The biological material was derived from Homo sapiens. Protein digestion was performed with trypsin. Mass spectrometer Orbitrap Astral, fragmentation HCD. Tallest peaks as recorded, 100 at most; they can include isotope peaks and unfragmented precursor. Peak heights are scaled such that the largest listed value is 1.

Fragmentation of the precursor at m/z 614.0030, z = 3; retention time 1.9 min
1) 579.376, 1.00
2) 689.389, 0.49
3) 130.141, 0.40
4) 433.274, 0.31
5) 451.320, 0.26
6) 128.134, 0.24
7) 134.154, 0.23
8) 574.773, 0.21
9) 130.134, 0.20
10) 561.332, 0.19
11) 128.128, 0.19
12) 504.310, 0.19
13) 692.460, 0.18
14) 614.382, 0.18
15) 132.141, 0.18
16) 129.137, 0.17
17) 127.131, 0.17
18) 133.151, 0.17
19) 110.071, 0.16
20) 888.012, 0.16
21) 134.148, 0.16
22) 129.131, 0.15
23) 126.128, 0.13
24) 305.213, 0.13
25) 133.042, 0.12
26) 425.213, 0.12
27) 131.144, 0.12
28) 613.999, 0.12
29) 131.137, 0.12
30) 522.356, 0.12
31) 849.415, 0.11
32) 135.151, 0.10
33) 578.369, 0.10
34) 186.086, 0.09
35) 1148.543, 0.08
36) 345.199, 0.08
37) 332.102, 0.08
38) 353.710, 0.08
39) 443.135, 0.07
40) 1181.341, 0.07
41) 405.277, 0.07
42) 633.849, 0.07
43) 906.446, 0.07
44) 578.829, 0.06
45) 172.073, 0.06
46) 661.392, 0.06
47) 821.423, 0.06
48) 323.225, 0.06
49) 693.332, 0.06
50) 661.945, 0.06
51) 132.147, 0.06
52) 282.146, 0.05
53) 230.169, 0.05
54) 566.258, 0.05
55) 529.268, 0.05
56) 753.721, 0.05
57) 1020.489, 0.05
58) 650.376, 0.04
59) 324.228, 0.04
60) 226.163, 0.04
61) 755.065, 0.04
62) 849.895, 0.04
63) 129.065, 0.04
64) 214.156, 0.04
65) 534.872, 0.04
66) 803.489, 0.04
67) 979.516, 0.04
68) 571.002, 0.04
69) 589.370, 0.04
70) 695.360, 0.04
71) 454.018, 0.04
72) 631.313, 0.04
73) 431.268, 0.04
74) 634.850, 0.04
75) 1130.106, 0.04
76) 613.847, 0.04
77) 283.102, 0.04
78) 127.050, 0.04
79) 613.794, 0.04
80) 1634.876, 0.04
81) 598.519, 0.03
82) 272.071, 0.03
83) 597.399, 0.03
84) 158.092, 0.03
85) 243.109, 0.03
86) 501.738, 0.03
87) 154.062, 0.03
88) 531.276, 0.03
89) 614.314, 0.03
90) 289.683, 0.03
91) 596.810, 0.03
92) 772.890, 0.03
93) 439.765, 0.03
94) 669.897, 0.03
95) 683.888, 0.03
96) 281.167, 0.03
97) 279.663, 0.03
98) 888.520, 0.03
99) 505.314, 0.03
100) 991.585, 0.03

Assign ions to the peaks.
126.128 tag reporter, 127.131 tag reporter, 128.128 tag reporter, 128.134 tag reporter, 129.065 AG internal, 129.131 tag reporter, 129.137 tag reporter, 130.134 tag reporter, 130.141 tag reporter, 131.137 tag reporter, 131.144 tag reporter, 132.141 tag reporter, 132.147 tag reporter, 133.042 Imm-C(cam), 133.151 tag reporter, 134.148 tag reporter, 134.154 tag reporter, 135.151 tag reporter, 158.092 GQ-CO internal, 172.073 GN internal, 186.086 GQ internal, 226.163 y1^2, 243.109 NQ internal, 305.213 intact tag, 332.102 C[+57.0215]GN internal, 405.277 a1, 433.274 b1, 451.320 y1, 504.310 b2, 505.314 b2 iso1, 522.356 y2, 561.332 b3, 579.376 y3, 613.999 prec^3, 661.392 a4, 689.389 b4, 692.460 y4, 803.489 y5-NH3, 821.423 a5, 849.415 b5, 906.446 b6, 991.585 y7, 1020.489 b7, 1148.543 b8

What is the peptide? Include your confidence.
{"[+304.2071]-QAGQC[+57.0215]GNQIGAK[+304.2071]": "firm"}

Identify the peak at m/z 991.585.
m/z 991.585 corresponds to y7, i.e. the last 7 residues (GNQIGAK), charge 1+.

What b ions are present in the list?
b1, b2, b3, b4, b5, b6, b7 and b8.